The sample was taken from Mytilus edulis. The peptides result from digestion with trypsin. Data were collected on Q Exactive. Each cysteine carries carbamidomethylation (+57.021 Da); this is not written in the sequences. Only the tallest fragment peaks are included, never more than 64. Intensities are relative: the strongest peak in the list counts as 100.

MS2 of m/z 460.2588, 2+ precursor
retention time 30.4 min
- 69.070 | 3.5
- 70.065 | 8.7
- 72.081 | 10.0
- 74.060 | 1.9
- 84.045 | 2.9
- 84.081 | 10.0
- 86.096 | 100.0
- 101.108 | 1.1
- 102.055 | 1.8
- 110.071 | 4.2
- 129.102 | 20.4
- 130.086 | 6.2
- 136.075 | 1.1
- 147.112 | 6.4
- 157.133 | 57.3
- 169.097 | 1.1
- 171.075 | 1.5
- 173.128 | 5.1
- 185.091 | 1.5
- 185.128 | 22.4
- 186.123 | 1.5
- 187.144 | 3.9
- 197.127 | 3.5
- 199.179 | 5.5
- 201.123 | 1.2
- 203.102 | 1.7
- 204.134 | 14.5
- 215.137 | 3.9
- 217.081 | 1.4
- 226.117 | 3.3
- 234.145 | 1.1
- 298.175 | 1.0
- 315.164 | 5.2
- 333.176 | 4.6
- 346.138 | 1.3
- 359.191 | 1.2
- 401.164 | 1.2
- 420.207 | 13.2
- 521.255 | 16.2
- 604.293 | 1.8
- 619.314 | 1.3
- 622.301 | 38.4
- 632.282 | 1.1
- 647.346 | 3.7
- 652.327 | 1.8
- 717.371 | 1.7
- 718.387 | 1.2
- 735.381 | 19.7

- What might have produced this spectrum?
  ALITTSEGK, very high, 99%

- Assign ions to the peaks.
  [(86.096, "imm. L/I"), (157.133, "a2"), (622.301, "y6"), (185.128, "b2"), (129.102, "y1-H2O"), (735.381, "y7"), (521.255, "y5"), (204.134, "y2"), (420.207, "y4"), (84.081, "imm. K-NH3"), (147.112, "y1"), (130.086, "y1-NH3"), (315.164, "y3-H2O"), (333.176, "y3"), (187.144, "int IT-CO"), (215.137, "int IT"), (197.127, "int IT-H2O"), (84.045, "imm. E-H2O"), (74.060, "imm. T"), (102.055, "imm. E"), (604.293, "y6-H2O"), (717.371, "y7-H2O"), (203.102, "int TT"), (186.123, "y2-H2O"), (185.091, "int TT-H2O"), (217.081, "int SE"), (359.191, "y7-H2O^2+"), (101.108, "imm. K")]

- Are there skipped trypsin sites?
  None were missed.

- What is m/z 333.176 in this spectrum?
  Identity of m/z 333.176: y3 - the last 3 residues (EGK), charge 1+.

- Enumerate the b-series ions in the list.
  b2.